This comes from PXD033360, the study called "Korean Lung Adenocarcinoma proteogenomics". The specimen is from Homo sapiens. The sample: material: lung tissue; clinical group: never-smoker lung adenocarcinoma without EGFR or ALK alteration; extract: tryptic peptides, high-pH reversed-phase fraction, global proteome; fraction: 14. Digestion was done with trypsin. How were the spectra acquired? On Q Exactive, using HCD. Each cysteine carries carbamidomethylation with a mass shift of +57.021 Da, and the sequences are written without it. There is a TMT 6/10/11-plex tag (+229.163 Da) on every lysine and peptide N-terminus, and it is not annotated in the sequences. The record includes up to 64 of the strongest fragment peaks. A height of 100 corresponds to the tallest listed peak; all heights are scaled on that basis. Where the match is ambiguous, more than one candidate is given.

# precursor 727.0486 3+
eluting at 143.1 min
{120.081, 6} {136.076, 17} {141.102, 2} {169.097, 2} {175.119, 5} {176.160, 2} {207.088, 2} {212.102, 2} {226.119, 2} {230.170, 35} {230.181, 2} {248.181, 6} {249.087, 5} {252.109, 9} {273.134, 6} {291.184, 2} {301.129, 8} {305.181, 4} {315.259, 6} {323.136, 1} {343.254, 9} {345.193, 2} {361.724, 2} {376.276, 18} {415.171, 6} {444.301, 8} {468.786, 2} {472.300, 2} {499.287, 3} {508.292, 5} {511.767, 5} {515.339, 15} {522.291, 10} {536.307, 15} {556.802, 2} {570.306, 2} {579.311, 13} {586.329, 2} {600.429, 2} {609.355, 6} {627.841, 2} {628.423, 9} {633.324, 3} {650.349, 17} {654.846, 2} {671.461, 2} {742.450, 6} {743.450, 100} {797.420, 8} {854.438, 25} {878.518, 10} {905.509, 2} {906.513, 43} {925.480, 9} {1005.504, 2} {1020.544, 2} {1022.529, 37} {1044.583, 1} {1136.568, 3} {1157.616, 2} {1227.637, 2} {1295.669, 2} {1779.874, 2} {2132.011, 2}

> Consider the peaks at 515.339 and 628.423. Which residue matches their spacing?
It works out to 113.084, which fits leucine or isoleucine (L/I) (residue mass 113.084).

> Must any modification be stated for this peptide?
No modification to report.

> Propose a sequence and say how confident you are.
#1 LTALDYHNPAGFNCK [confident, 99%]

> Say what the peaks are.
{"F immonium": 120.081, "Y immonium": 136.076, "internal PA-CO": 141.102, "internal PA": 169.097, "internal NP": 212.102, "internal PAG": 226.119, "tag ion": 230.170, "internal HN": 252.109, "internal YH-CO": 273.134, "internal YH": 301.129, "a1": 315.259, "b1": 343.254, "y1": 376.276, "internal YHN": 415.171, "b2": 444.301, "y7++": 511.767, "b3": 515.339, "b7++": 522.291, "y2": 536.307, "b8-H2O++": 570.306, "b8++": 579.311, "a4": 600.429, "b9++": 627.841, "b4": 628.423, "y3-NH3": 633.324, "y3": 650.349, "b10-NH3++": 654.846, "b5": 743.450, "y4": 797.420, "y5": 854.438, "a6": 878.518, "b6": 906.513, "y6": 925.480, "y7-NH3": 1005.504, "y7": 1022.529, "y8": 1136.568, "b8": 1157.616}

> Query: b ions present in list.
b1, b2, b3, b4, b5, b6, b7, b8 and b9.

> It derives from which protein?
RNA transcription, translation and transport factor protein (RTRAF, Q9Y224), residues 6 to 20.

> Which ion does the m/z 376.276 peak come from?
Assignment for m/z 376.276: y1, i.e. the last residue (K), charge 1+.